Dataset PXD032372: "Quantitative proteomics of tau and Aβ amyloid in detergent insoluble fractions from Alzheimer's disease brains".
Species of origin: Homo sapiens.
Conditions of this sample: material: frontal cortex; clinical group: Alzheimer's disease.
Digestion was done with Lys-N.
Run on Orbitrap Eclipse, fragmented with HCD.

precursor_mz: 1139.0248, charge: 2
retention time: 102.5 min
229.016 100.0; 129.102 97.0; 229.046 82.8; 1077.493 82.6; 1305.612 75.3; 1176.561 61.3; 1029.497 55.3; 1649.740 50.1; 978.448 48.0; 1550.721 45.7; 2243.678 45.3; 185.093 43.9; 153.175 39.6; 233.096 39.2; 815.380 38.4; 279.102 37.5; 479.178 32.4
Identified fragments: 279.10 y2 +ME | 815.38 b8 | 978.45 b9 +Y | 1077.49 b10 +V | 1176.56 b11 +V | 1305.61 b12 +E | 1550.72 b15 +STG
Possible identities:
1) KWGDAGAEYVVESTGVFTTME [probable]
PTMs: none
Chemical formula: C101H149N23O35S
Cleavages seen: 7 of 20
Taxon: Homo sapiens
Measured neutral mass: 2276.035 Da